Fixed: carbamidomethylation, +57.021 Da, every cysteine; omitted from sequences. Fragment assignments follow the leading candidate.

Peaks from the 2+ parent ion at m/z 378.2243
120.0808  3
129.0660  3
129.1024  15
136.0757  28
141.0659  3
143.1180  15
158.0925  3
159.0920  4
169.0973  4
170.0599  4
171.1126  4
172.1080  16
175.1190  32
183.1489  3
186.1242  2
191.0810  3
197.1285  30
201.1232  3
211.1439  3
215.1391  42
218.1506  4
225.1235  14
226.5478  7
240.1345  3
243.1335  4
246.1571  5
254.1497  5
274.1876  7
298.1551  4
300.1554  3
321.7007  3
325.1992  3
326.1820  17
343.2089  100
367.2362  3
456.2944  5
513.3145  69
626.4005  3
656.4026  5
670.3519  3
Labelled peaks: y3+ (343.2089), y5+ (513.3145), a2+ (215.1391), y1+ (175.1190), y3-NH3+ (326.1820), internal LG-CO (143.1180), b2-H2O+ (225.1235), y2+ (246.1571), y4+ (456.2944), internal PA (169.0973), internal LG (171.1126), b2+ (243.1335), y6+ (626.4005), internal LP (211.1439), y3-H2O+ (325.1992), internal LP-CO (183.1489), b3+ (300.1554), y1-NH3+ (158.0925)
Leading candidate: ELGLPAR
P(correct): 0.99
Mods: none; Mass error: +0.4 ppm; Share of listed intensity explained: 68%; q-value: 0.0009; Protein match: Glycogen synthase (glgA, H9UAQ9); Measured neutral mass: 754.434 Da; Order taken from the database: none

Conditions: Organism: Fervidobacterium pennivorans DSM 9078. Recorded for this sample: strain: DSM 9078; genome: CP003260. The enzyme used for digestion was trypsin. Instrument for these spectra: Orbitrap Exploris 480.